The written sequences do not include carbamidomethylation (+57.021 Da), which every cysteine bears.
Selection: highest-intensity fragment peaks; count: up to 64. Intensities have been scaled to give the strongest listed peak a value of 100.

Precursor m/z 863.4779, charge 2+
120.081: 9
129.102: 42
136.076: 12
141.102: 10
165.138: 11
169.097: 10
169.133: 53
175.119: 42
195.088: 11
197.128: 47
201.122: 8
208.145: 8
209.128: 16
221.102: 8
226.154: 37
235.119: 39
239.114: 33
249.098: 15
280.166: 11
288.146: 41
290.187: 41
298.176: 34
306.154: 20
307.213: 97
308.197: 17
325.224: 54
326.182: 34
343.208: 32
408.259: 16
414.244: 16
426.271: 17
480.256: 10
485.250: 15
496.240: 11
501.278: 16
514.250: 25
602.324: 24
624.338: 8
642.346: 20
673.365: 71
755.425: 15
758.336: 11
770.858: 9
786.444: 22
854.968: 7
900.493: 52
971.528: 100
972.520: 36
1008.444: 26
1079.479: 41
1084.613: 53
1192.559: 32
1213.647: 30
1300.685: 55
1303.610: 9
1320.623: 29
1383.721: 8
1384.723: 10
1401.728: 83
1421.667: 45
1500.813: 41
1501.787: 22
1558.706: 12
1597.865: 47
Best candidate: KPVTSEIANIATSAPAR (almost certain, 99%)
PTMs: none
Precursor error: -0.5 ppm
Intensity explained: 66%
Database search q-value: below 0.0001
Protein: Lipoprotein (PMI1172, B4EVV9)
Measured neutral mass: 1724.941 Da
Annotation:
- y10, 971.528
- b3-18, 307.213
- y14, 1401.728
- y7, 673.365
- y13, 1300.685
- b3, 325.224
- y11, 1084.613
- internal-PV-28, 169.133
- y9, 900.493
- y16, 1597.865
- internal-PV, 197.128
- y1, 175.119
- y15, 1500.813
- b2, 226.154
- y3-17, 326.182
- internal-PVT, 298.176
- y3, 343.208
- y12, 1213.647
- internal-PVTSE, 514.250
- y6, 602.324
- y8, 786.444
- b6, 642.346
- b3-17, 308.197
- b4, 426.271
- b2-17, 209.128
- y4, 414.244
- y5, 501.278
- b4-18, 408.259
- b7, 755.425
- internal-PVT-18, 280.166
- y14-17, 1384.723
- b2-18, 208.145
- internal-VT, 201.122
- b6-18, 624.338
- precursor-17(2+), 854.968
Apparently also in the isolation window: APHTQLASYSGEYFR [z=2] - b2 169.097, b3 306.154, y3 485.250, y8 1008.444, y9 1079.479, y10 1192.559, y11 1320.623, y12 1421.667

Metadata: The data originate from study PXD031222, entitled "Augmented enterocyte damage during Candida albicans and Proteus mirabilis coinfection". Organisms in this study: Candida albicans and Proteus mirabilis HI4320. Experimental condition: strain: HI4320; medium: KBM cell culture medium; treatment: none (unconditioned medium); time: 5 h. The proteins were cleaved with trypsin. These spectra were measured on Q Exactive HF.